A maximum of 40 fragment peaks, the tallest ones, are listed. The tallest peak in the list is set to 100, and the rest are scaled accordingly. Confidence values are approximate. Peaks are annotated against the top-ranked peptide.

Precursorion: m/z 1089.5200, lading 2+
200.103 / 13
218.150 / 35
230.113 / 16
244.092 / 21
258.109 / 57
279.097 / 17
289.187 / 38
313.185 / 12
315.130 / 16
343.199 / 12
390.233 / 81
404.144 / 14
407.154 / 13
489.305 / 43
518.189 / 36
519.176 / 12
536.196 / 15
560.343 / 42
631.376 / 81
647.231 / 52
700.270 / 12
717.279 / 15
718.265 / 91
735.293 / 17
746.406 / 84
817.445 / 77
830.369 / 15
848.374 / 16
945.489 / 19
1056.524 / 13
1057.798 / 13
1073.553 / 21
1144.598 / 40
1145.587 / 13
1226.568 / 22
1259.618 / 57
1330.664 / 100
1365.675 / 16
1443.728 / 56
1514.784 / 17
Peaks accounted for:
200.103  internal-QA
218.150  y2
230.113  a2
244.092  internal-DQ
258.109  b2
279.097  internal-YD
289.187  y3
313.185  internal-QAL
315.130  internal-DQA
343.199  internal-AAVT
390.233  y4
404.144  b3-NH3
407.154  internal-YDQ
489.305  y5
518.189  b4-H2O
519.176  b4-NH3
536.196  b4
560.343  y6
631.376  y7
647.231  b5-NH3
717.279  b6-H2O
718.265  b6-NH3
735.293  b6
746.406  y8
817.445  y9
830.369  b7-H2O
848.374  b7
945.489  y10
1056.524  y11-NH3
1073.553  y11
1144.598  y12
1259.618  y13
1330.664  y14
1443.728  y15
1514.784  y16
Candidates:
1. QEYDQALADAQQAN(deam)AAVTAAK: 0.99
Calculated monoisotopic mass: 2177.0237 Da; Error: +0.8 ppm; Matched intensity: 94%; Bonds covered: 17 of 20; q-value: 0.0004; Source protein: Multidrug efflux pump subunit AcrA (acrA, P0AE07); Position in protein: 141-161; Species: Escherichia coli

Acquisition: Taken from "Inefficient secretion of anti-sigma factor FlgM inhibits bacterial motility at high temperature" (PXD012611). Material from Escherichia coli was analysed. The sample: run type: fraction series; material: cells; pool: peptides of all growth temperatures (37°C and 42°C); extract: high pH reversed-phase peptide fraction. The protease here was trypsin. Measured on Q Exactive.